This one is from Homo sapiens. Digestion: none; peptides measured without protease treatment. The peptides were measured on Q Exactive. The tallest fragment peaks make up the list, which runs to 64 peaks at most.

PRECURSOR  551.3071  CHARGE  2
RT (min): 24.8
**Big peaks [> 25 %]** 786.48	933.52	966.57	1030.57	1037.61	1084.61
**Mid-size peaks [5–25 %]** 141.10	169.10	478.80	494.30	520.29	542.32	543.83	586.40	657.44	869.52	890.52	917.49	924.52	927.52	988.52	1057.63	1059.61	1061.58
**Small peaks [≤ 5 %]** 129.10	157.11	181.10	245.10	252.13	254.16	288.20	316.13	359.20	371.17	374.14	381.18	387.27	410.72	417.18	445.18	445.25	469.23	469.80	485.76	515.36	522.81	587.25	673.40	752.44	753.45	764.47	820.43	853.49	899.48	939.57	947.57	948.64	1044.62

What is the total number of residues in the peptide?
The peptide is 10 residues long.

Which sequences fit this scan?
1) APM[+15.9949]EAAKVRI (0.99)

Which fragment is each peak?
1030.57: y9, 966.57: y9-CH4SO, 933.52: y8, 786.48: y7, 869.52: y8-CH4SO, 657.44: y6, 586.40: y5, 141.10: a2, 169.10: b2, 515.36: y4, 485.76: b9++, 445.18: b4, 387.27: y3, 288.20: y2, 374.14: int. PM[+15.9949]E, 381.18: b4-CH4SO, 252.13: b3-CH4SO, 587.25: b6, 316.13: b3, 417.18: a4